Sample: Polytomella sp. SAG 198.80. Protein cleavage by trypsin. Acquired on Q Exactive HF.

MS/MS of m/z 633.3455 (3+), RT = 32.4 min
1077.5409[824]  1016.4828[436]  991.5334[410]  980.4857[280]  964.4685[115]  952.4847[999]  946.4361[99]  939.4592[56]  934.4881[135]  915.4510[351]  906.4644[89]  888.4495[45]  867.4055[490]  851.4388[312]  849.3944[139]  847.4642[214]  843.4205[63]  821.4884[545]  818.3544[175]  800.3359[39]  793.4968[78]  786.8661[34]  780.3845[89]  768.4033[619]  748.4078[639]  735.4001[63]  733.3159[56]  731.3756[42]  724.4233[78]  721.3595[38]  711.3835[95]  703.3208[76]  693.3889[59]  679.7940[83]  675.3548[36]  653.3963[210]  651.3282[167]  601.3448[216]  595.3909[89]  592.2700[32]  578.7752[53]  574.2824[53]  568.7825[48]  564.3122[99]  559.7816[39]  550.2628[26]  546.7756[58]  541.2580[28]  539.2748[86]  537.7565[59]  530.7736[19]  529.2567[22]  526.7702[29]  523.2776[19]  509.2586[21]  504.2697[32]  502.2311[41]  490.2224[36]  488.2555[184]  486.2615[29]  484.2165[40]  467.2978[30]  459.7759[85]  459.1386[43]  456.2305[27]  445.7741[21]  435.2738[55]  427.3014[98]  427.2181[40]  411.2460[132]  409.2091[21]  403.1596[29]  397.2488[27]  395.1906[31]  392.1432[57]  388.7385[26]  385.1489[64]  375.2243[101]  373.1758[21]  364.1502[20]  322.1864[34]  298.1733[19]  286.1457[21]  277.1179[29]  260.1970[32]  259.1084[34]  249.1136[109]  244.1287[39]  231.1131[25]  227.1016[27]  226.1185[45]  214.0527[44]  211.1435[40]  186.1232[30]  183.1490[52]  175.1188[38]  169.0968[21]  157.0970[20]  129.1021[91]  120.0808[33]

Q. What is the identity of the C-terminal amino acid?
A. Leucine or isoleucine (L/I).

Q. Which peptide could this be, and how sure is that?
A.
1. KGLKPEPAPLSEFEDKL: confident

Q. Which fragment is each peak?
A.
260.1970  y2
375.2243  y3
504.2697  y4
651.3282  y5
780.3845  y6
867.4055  y7
980.4857  y8
1077.5409  y9
539.2748  y9(2+)
186.1232  b2
427.3014  b4
653.3963  b6
821.4884  b8
411.2460  b8(2+)
459.7759  b9(2+)
486.2615  y4-H2O
849.3944  y7-H2O
530.7736  y9-NH3(2+)
169.0968  b2-NH3
298.1733  PLS internal
364.1502  SEF internal
392.1432  FED internal
395.1906  PEPA internal
427.2181  PLSE internal
574.2824  PLSEF internal
120.0808  Imm-F

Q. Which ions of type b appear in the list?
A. b2, b4, b6, b8 and b9.

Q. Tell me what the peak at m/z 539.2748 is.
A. m/z 539.2748: y9(2+), the last 9 residues (PLSEFEDKL), charge 2+.